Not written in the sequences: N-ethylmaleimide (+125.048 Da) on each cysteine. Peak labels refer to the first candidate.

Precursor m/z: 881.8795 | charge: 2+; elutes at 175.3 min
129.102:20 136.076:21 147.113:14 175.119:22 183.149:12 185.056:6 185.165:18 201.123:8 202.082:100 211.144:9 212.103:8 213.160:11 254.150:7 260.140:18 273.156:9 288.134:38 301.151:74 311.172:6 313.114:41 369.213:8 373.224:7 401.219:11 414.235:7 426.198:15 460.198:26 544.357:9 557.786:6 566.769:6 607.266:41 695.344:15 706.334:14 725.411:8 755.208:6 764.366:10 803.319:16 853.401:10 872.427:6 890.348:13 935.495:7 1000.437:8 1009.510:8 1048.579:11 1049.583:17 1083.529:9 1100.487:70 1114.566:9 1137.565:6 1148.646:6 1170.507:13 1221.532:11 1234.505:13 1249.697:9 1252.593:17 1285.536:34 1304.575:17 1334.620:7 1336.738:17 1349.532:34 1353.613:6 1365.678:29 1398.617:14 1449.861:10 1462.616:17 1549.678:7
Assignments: 202.082 is b2+ | 301.151 is b3+ | 607.266 is y4+ | 1285.536 is y10-CH4SO+ | 1349.532 is y10+ | 460.198 is y3+ | 175.119 is y1+ | 1462.616 is y11+ | 1398.617 is y11-CH4SO+ | 706.334 is y5+ | 1170.507 is y9-CH4SO+ | 1234.505 is y9+ | 853.401 is y6+ | 273.156 is a3+ | 1000.437 is y7+ | 414.235 is b4+ | 185.056 is b2-NH3+
Possible identities:
- SNVIDSM[+15.9949]M[+15.9949]FVFGCR: firm
Mass error: -4.5 ppm
Share of listed intensity explained: 41%
Bonds covered: 10 of 13
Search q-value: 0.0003
Protein's organism: Drosophila melanogaster
Order not shown by the fragments: S1-N2, S6-M7, G12-C13

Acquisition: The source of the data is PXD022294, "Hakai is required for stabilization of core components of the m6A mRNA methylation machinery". The sample derives from Drosophila melanogaster. Protein digestion was performed with trypsin. Note that the data were acquired on Q Exactive Plus with HCD fragmentation.